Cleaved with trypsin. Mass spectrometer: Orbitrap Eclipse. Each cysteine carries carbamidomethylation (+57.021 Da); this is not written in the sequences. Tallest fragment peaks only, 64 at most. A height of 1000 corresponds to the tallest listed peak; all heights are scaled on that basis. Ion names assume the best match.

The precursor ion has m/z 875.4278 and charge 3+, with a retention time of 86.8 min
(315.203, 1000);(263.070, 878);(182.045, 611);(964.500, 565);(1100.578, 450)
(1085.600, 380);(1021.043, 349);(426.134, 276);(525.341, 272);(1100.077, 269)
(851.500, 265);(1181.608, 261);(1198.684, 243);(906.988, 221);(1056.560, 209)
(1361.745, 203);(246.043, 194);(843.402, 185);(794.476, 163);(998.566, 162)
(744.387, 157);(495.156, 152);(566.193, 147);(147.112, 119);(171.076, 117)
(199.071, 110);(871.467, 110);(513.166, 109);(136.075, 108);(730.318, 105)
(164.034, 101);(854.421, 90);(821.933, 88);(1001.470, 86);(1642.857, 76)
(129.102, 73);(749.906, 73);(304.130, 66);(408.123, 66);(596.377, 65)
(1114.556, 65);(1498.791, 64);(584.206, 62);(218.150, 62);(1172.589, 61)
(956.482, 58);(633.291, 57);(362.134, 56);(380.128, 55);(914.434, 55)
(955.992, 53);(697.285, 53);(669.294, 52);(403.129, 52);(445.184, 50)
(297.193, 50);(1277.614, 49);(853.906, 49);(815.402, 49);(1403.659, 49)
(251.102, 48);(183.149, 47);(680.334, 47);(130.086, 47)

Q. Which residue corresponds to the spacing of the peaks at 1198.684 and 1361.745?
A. That is a gap of 163.061, so it matches tyrosine (Y) (residue mass 163.063).

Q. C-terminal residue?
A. Lysine (K)

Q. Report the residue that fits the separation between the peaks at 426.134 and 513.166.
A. They sit 87.032 apart, and that matches serine (S) (residue mass 87.032).

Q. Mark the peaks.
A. {"y(1) +K": 147.112, "y(2) +A": 218.150, "y(3) +P": 315.203, "y(5) +PI": 525.341, "y(6) +A": 596.377, "y(8) +PT": 794.476, "y(9) +G": 851.500, "y(10) +F": 998.566, "y(11) +S": 1085.600, "y(12) +I": 1198.684, "y(13) +Y": 1361.745, "y(14)++ +H": 749.906, "y(16) +SG": 1642.857, "y(16)++": 821.933, "y(17)++ +V": 871.467, "y(18)++ +A": 906.988, "y(19)++ +N(+0.98)": 964.500, "y(20)++ +L": 1021.043, "y(21)++ +A": 1056.560, "y(22)++ +S": 1100.077, "y(23)++ +Y": 1181.608, "b(2) +DM(+15.99)": 263.070, "b(3) +Y": 426.134, "b(4) +S": 513.166, "b(5) +A": 584.206, "b(6) +L": 697.285, "y(1)-H2O": 129.102, "y(1)-NH3": 130.086, "y(3)-H2O": 297.193, "y(19)-NH3++": 955.992, "b(2)-CH4SO": 199.071, "b(3)-CH4SO": 362.134, "b(3)-H2O": 408.123, "b(4)-H2O": 495.156, "b(5)-H2O": 566.193, "b(6)-CH4SO": 633.291, "a(6)": 669.294, "int YS": 251.102, "int SGHY": 445.184, "Imm-Y": 136.075, "y(22)++ isotope": 1100.578}

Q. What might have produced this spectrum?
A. DM(+15.99)YSALN(+0.98)AVSGHYISFGPTAPIPAK, confident, 99%

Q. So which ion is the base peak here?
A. The ion y(3) accounts for m/z 315.203: the last 3 residues (PAK), charge 1+.

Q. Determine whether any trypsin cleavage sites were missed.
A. None.